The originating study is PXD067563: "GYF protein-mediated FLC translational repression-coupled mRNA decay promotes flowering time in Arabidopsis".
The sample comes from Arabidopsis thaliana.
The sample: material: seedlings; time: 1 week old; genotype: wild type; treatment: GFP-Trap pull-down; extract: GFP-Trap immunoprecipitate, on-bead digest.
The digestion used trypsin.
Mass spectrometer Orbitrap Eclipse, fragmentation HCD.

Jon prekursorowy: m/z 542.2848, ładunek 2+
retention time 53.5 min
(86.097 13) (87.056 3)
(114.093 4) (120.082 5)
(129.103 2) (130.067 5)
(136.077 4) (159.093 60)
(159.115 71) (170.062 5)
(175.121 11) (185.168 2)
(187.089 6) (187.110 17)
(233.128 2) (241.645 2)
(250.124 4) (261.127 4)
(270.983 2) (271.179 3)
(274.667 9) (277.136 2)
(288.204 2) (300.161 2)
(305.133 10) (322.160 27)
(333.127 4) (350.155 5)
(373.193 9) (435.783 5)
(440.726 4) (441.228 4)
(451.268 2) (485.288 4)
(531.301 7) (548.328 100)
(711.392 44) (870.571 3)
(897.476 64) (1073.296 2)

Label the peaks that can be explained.
* 175.12 = y1 +R
* 288.20 = y2 +I
* 451.27 = y3 +Y
* 548.33 = y4 +P
* 274.67 = y4++
* 711.39 = y5 +Y
* 897.48 = y6 +W
* 187.11 = b2 +SV
* 373.19 = b3 +W
* 271.18 = y2-NH3
* 531.30 = y4-NH3
* 440.73 = y6-NH3++
* 159.12 = a2
* 261.13 = YP internal
* 322.16 = WY-CO internal
* 350.16 = WY internal
* 86.10 = imm L/I
* 136.08 = imm Y
* 159.09 = imm W

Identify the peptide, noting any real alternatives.
SVWYPYIR
Confidence: 99%

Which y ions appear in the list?
y1, y2, y3, y4, y5 and y6.